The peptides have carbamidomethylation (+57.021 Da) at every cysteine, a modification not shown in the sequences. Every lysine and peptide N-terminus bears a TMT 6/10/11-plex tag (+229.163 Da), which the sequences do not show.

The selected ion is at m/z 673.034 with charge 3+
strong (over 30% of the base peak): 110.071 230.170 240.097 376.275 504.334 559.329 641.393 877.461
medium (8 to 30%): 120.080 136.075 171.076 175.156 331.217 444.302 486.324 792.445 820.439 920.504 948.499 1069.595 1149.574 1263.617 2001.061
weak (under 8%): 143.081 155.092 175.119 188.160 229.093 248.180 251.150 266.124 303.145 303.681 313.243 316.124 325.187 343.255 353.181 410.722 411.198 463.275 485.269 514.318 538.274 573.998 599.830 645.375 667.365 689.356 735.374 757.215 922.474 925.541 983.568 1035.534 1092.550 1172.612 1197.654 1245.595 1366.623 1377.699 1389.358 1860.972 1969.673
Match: TIDNFGASGGNLHQK
Reliability: almost certain
PTMs: only the fixed ones; Calculated monoisotopic mass: 2016.0794 Da; Bonds covered: 13 of 14; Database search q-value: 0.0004; Order not fixed by the main ion series: N4-F5
Assigned peaks:
mz,ion
504.334,y2+
230.170,intact tag
641.393,y3+
376.275,y1+
559.329,b3+
110.071,immonium H
877.461,b6+
948.499,b7+
1263.617,b11+
120.080,immonium F
820.439,b5+
331.217,b1+
1069.595,y8+
444.302,b2+
486.324,y2-H2O+
920.504,a7+
1149.574,b10+
792.445,a5+
1035.534,b8+
316.124,SGGN internal
251.150,LH internal
1092.550,b9+
1197.654,y10+
266.124,HQ internal
1245.595,b11-H2O+
667.365,parent-NH3+++
463.275,y6++
229.093,GGN internal
925.541,y6+

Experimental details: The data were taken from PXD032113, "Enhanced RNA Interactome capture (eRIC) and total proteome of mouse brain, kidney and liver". This one is from Mus musculus. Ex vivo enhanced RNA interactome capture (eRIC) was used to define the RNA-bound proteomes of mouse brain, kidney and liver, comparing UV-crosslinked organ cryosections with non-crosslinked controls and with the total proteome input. Sample conditions: strain: C57BL/6J; genotype: wild type. The protein sample was treated with trypsin for digestion. The experiment used Orbitrap Fusion Lumos as its mass spectrometer.